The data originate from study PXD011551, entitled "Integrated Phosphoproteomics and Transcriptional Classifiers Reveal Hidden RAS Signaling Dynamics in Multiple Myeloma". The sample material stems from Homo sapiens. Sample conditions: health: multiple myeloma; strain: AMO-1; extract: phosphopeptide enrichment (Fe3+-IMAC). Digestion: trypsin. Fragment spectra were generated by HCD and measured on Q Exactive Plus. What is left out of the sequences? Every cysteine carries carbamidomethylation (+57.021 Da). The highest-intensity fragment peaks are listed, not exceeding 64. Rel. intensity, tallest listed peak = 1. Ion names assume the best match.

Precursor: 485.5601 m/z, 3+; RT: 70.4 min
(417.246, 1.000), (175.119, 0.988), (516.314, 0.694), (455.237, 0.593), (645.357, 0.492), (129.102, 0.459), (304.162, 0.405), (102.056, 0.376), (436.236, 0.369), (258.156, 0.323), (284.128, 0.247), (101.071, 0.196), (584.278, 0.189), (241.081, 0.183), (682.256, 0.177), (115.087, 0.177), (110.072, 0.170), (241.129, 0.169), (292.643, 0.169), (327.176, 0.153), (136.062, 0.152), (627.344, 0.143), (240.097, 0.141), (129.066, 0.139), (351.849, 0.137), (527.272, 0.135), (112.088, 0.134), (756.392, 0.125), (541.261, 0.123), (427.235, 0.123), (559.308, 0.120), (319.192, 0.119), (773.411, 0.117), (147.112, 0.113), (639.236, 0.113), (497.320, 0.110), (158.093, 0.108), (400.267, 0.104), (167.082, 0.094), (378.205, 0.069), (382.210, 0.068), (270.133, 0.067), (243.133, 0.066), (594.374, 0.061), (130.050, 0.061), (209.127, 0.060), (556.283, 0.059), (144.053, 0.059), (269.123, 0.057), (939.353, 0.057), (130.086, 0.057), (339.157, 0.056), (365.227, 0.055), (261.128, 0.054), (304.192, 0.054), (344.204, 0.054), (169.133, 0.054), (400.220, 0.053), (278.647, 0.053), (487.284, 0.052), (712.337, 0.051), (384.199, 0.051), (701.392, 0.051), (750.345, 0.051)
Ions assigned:
| m/z | ion |
|---|---|
| 175.119 | y1 |
| 304.162 | y2 |
| 417.246 | y3 |
| 209.127 | y3²⁺ |
| 516.314 | y4 |
| 645.357 | y5 |
| 773.411 | y6 |
| 258.156 | b2 |
| 682.256 | b5 |
| 939.353 | b7 |
| 158.093 | y1-NH3 |
| 400.220 | y3-NH3 |
| 627.344 | y5-H2O |
| 756.392 | y6-NH3 |
| 378.205 | y6-H2O²⁺ |
| 241.129 | b2-NH3 |
| 327.176 | b3-H3PO4 |
| 455.237 | b4-H3PO4 |
| 584.278 | b5-H3PO4 |
| 292.643 | b5-H3PO4²⁺ |
| 712.337 | b6-H3PO4 |
| 527.272 | b9-H3PO4²⁺ |
| 243.133 | internal LE |
| 101.071 | imm. Q |
| 102.056 | imm. E |
| 112.088 | imm. R-NH3 |
What it could be:
1) TRS[Phospho]QEQEVLER (prob. 99%)
Mods: phosphorylation on S3 | Calculated monoisotopic mass: 1453.6562 Da | Mass error: +1.5 ppm | Explained intensity: 62% | Protein: Apoptotic chromatin condensation inducer in the nucleus (ACIN1, Q9UKV3) | Location: 326-336 | Order not fixed by the main ion series: T1-R2, S3-E5